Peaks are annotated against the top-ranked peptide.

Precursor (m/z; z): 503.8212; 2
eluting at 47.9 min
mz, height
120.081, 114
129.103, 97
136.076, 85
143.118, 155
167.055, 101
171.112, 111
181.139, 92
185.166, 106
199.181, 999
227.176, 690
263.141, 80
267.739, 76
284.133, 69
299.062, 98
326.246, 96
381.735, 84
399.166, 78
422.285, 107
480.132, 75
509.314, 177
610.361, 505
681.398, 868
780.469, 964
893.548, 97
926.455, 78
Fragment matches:
181.139  y(1) +R[+6.0201]
422.285  y(4) +VAA
509.314  y(5) +S
610.361  y(6) +T
681.398  y(7) +A
780.469  y(8) +V
893.548  y(9) +L
227.176  b(2) +LL
326.246  b(3) +V
381.735  y(8)-H2O++
199.181  a(2)
143.118  internal VA-CO
171.112  internal VA
Putative IDs:
1) LLVATSVAAR[+6.0201] - confident, 99%
Formula: C38[13C]6H81N13O13 | Monoisotopic mass: 1005.6278 Da | Error: +0.0 ppm | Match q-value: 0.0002 | Organism: Homo sapiens | Observed mass: 1005.628 Da | Order not shown by the fragments: V7-A9

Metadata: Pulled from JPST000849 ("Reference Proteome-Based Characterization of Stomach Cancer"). Organism: Homo sapiens. Conditions of this sample: strain: MKN-45; material: cells; health: stomach cancer; fraction: fraction 7. Proteolysis was carried out with trypsin. How were the spectra acquired? On Q Exactive, using HCD.